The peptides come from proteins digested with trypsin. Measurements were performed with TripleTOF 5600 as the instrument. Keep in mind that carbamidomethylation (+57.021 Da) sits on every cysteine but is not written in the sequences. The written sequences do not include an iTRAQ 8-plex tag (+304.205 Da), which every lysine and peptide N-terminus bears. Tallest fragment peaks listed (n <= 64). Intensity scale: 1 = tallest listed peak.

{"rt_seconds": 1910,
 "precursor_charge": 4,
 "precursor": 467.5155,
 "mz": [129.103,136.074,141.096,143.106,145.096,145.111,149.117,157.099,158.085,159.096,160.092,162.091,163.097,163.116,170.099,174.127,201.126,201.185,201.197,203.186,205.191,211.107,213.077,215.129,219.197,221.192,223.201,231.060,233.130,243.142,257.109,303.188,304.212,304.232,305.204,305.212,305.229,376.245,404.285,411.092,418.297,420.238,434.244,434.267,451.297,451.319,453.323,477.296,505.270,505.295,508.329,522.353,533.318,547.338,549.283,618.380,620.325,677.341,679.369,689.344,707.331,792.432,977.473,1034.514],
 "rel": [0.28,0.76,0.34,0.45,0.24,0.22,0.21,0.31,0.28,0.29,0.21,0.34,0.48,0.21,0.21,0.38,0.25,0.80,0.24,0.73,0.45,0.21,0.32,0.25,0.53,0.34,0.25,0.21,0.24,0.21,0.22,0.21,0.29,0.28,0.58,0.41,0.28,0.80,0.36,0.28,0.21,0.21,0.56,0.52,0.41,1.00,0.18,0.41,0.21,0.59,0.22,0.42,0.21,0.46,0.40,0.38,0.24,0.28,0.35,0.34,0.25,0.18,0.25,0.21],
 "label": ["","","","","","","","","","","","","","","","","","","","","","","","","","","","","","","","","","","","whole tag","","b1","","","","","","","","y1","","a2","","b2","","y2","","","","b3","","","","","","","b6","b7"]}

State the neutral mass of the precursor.
1866.033 Da [(m/z − 1.00728) × 4].

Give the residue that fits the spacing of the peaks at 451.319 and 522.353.
The gap comes to 71.034. The residue that fits is alanine (A), residue mass 71.037.

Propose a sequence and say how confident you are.
AELEDDGVLVAK
How sure: 0.99